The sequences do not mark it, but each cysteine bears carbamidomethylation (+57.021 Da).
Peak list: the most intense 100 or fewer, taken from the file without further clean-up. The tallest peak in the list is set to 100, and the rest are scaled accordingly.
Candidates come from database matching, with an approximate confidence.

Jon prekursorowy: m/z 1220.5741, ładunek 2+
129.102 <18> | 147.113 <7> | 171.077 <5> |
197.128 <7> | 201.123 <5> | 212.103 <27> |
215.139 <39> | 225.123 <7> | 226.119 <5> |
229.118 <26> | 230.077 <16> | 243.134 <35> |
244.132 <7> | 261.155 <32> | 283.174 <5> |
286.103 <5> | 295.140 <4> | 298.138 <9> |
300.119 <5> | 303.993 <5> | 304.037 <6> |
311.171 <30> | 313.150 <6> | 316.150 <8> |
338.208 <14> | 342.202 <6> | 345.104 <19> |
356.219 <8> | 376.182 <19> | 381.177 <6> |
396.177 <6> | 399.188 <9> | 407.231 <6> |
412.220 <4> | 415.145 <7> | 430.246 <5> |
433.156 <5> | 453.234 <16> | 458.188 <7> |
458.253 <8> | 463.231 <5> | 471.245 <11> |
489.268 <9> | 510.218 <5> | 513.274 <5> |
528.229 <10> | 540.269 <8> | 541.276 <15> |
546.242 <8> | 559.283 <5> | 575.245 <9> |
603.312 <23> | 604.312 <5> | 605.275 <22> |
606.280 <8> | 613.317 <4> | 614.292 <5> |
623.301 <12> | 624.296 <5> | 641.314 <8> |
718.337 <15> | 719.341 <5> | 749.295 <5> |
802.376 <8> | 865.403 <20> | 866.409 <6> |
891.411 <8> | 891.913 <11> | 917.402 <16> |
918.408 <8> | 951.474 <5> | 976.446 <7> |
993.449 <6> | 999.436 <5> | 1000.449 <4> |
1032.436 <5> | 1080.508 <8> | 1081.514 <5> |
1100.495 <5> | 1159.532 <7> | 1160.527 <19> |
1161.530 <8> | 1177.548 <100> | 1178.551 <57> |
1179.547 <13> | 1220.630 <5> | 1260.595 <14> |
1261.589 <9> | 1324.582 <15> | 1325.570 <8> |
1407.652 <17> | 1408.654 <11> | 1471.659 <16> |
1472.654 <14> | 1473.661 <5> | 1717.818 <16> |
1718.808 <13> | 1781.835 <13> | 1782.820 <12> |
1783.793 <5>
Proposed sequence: EILDSTPNVFM[Oxidation]PSQFDNLDNK
Probability correct: 99%
Chemical formula: C106H162N26O38S
Theoretical neutral mass: 2439.1264 Da
Precursor error: +3.0 ppm
Share of listed intensity explained: 72%
Backbone bonds with an ion: 14 of 20
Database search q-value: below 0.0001
Species: Helicobacter cinaedi
Precursor neutral mass: 2439.134 Da
Peak assignments: y(1)-H2O at 129.102 | y(1) at 147.113 | int LD-CO at 201.123 | int PN at 212.103 | a(2) at 215.139 | b(2)-H2O at 225.123 | int LD at 229.118 | int DN at 230.077 | b(2) at 243.134 | y(2)-NH3 at 244.132 | y(2) at 261.155 | int TPN-H2O at 295.140 | int LDS-H2O at 298.138 | int PNV at 311.171 | int TPN at 313.150 | int LDS at 316.150 | b(3)-H2O at 338.208 | int ILD at 342.202 | b(3) at 356.219 | y(3) at 376.182 | int TPNV at 412.220 | b(4)-H2O at 453.234 | int DNLD at 458.188 | b(4) at 471.245 | y(4) at 489.268 | b(5)-H2O at 540.269 | int PSQFD at 575.245 | y(5) at 603.312 | y(5) isotope at 604.312 | int PNVFM[Oxidation] at 605.275 | int PNVFM[Oxidation] isotope at 606.280 | b(6)-H2O at 641.314 | y(6) at 718.337 | y(6) isotope at 719.341 | y(7) at 865.403 | y(7) isotope at 866.409 | y(15) 2+ at 891.411 | y(15) 2+ isotope at 891.913 | b(9)-H2O at 951.474 | y(8)-NH3 at 976.446 | y(10)-H2O at 1159.532 | y(10)-NH3 at 1160.527 | y(10)-NH3 isotope at 1161.530 | y(10) at 1177.548 | y(10) isotope at 1178.551 | y(10) 2nd isotope at 1179.547 | y(11) at 1324.582 | y(12)-CH4SO at 1407.652 | y(12)-CH4SO isotope at 1408.654 | y(12) at 1471.659 | y(12) isotope at 1472.654 | y(12) 2nd isotope at 1473.661 | y(15)-CH4SO at 1717.818 | y(15)-CH4SO isotope at 1718.808 | y(15) at 1781.835

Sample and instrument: organism=Helicobacter cinaedi CCUG 18818 = ATCC BAA-847. Experimental condition: strain: ATCC BAA-847. Proteolysis: trypsin. Instrument: Q Exactive HF.